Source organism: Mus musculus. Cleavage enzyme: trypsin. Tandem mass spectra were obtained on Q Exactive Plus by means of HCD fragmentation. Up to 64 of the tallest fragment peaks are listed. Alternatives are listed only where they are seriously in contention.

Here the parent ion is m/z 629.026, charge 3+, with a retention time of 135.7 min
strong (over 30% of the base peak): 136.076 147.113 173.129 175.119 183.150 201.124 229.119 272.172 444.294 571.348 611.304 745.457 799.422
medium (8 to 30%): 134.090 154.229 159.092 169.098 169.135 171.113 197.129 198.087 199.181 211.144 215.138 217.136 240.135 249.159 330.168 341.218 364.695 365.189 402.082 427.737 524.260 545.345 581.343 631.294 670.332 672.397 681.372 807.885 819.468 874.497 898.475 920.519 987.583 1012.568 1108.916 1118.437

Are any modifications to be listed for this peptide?
Yes. Mods: oxidation on M6.

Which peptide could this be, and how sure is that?
ERPVVM[+15.9949]AVLESLTGVLR, 0.99

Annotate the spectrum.
| m/z | ion |
|---|---|
| 175.12 | y1+ |
| 330.17 | int LES |
| 364.70 | b6++ |
| 365.19 | b3-H2O+ |
| 444.29 | y4+ |
| 545.35 | y5+ |
| 581.34 | b5+ |
| 745.46 | y7+ |
| 799.42 | b7+ |
| 874.50 | y8+ |
| 898.48 | b8+ |
| 987.58 | y9+ |

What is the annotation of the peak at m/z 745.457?
m/z 745.457 is labelled y7+, which refers to the last 7 residues (SLTGVLR), charge 1+.